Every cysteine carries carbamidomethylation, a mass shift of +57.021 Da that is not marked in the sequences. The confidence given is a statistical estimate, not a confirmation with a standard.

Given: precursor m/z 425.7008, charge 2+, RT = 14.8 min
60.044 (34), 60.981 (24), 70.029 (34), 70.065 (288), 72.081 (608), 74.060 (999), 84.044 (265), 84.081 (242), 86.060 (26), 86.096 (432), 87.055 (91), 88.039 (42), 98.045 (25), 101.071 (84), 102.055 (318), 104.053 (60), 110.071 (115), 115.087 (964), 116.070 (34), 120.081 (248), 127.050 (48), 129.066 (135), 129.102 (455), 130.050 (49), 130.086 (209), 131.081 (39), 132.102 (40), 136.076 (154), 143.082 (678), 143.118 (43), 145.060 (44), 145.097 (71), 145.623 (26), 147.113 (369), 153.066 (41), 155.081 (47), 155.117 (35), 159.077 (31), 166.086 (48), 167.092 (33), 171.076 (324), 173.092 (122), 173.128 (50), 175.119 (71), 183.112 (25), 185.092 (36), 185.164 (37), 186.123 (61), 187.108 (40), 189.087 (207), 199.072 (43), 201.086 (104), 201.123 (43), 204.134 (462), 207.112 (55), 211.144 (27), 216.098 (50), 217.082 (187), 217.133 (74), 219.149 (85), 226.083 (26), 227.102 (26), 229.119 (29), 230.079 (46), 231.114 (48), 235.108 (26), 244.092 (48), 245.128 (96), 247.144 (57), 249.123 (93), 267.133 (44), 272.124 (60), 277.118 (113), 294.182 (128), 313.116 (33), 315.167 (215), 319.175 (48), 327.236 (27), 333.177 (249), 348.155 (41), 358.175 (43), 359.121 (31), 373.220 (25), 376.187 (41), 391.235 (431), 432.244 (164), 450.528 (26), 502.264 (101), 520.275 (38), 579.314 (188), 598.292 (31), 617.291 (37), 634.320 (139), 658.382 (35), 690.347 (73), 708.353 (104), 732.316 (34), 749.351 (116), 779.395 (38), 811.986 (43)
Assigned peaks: 147.113 [y1 +K], 294.182 [y2 +F], 391.235 [y3 +P], 520.275 [y4 +E], 634.320 [y5 +N], 749.351 [y6 +D], 217.082 [b2 +TD], 129.102 [y1-H2O], 130.086 [y1-NH3], 502.264 [y4-H2O], 617.291 [y5-NH3], 732.316 [y6-NH3], 199.072 [b2-H2O], 313.116 [b3-H2O], 74.060 [a1], 189.087 [a2], 359.121 [int(DNE)], 70.065 [Imm-P], 84.044 [Imm-E-H2O], 84.081 [Imm-K-NH3], 87.055 [Imm-N], 88.039 [Imm-D], 102.055 [Imm-E], 120.081 [Imm-F]
Putative peptide: TDNEPFK (99%)
PTMs: none
Monoisotopic mass: 849.3868 Da
Mass error: +0.2 ppm
Share of listed intensity explained: 39%
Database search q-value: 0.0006
Probably co-isolated: AAEFVEGK (2+, m/z 425.72): 143.082 [b2], 204.134 [y2], 272.124 [b3], 333.177 [y3], 432.244 [y4], 579.314 [y5], 708.353 [y6], 779.395 [y7]

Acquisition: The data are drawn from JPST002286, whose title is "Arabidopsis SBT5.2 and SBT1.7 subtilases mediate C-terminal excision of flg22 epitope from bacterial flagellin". Sample conditions: organism: Arabidopsis thaliana; strain: Columbia; material: leaf apoplastic fluid; genotype: wild type; extract: Lys-C/trypsin digest. Proteolysis: trypsin. Acquisition details: instrument Q Exactive, fragmentation HCD.